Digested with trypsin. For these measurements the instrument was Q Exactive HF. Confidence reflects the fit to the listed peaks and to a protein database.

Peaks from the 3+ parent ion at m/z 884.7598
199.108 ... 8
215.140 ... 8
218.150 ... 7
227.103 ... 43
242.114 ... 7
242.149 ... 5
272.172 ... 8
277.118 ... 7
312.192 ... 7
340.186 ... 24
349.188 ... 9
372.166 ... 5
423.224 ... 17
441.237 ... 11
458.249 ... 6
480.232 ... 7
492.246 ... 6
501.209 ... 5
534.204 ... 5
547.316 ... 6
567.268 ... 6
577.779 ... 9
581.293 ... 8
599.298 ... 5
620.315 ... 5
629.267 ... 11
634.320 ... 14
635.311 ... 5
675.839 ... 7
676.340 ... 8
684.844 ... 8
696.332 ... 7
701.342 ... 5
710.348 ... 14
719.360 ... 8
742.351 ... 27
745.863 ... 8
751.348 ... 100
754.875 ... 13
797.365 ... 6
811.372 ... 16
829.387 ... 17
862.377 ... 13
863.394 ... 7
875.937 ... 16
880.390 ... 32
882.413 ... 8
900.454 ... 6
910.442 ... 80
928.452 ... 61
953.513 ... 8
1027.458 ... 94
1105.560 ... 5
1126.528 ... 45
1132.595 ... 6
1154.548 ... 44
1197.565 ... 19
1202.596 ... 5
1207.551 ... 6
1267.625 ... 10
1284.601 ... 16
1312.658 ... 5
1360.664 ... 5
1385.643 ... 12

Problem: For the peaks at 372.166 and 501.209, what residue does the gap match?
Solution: The residue matching the gap of 129.043 is glutamate (E), residue mass 129.043.

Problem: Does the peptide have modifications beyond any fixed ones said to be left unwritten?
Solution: No reportable modification.

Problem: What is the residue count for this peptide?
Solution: 24 residues.

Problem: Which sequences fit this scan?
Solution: AYHEQLSVPEITSAVFEPSSMMAK
Confidence: 99%

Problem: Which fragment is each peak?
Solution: y_2 218.150, y_3 349.188, y_4 480.232, y_5 567.268, y_7 751.348, y_8 880.390, y_9 1027.458, y_10 1126.528, y_11 1197.565, y_12 1284.601, y_13 1385.643, b_3 372.166, b_4 501.209, b_5 629.267, b_6 742.351, b_7 829.387, b_8 928.452, b_10 1154.548, b_10²⁺ 577.779, b_11 1267.625, b_11²⁺ 634.320, b_12²⁺ 684.844, y_8-H2O 862.377, b_7-H2O 811.372, b_8-H2O 910.442, b_12-H2O²⁺ 675.839, b_13-H2O²⁺ 719.360, b_14-H2O²⁺ 754.875, a_8 900.454, internal PE-CO 199.108, internal IT 215.140, internal PE 227.103, internal QL 242.149, internal FE 277.118, internal PEI 340.186, internal PEIT 441.237, internal PSSMM 534.204, b_12-H2O²⁺ M+1 676.340